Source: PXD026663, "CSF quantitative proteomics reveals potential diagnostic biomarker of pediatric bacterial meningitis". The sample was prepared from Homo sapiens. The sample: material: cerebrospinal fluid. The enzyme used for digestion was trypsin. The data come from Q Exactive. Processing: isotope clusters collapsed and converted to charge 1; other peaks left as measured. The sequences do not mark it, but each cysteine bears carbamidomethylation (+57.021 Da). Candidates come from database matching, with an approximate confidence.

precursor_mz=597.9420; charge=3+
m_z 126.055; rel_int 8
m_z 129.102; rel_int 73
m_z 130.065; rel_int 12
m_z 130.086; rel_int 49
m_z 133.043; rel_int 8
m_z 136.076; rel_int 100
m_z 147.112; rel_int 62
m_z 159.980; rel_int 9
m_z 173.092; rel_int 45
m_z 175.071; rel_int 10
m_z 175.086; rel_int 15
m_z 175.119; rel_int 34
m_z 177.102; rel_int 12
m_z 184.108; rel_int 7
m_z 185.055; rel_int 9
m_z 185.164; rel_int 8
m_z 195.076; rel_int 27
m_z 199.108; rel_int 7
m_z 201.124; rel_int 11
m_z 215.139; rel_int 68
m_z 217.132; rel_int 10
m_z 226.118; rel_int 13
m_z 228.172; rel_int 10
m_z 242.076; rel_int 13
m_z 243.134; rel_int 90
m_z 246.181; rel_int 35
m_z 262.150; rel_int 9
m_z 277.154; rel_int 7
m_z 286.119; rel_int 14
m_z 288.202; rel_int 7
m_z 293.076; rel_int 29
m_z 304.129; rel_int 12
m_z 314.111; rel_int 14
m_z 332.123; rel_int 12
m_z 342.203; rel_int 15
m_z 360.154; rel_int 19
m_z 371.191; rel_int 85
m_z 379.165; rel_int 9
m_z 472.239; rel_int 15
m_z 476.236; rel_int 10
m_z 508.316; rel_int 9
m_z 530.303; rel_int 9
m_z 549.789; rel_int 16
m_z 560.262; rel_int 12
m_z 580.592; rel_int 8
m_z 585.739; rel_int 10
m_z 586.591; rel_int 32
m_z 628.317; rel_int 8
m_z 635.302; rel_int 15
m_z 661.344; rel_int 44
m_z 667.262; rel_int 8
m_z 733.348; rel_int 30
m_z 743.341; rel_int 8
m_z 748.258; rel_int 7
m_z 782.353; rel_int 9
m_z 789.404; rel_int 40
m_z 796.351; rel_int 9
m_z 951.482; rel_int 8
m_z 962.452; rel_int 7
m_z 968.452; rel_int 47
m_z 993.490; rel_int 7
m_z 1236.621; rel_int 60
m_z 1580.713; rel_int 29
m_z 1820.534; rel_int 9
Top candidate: NPDNDERPWCYVVK (confidence 0.99)
Source protein: Hepatocyte growth factor activator serine protease (HGFAC, Q04756)
Protein positions: 340-353
Residues whose order the peaks leave open: N1-P2, N4-D5, E6-R7, P8-C10, Y11-V12
Fragment ions:
147.11	y1 +K
246.18	y2 +V
508.32	y4 +YV
951.48	y7 +PWC
476.24	y7++
1236.62	y9 +ER
733.35	y11++ +ND
1580.71	y12 +D
129.10	y1-H2O
130.09	y1-NH3
228.17	y2-H2O
782.35	y12-NH3++
195.08	b2-NH3
184.11	a2
133.04	imm. C(cam)
136.08	imm. Y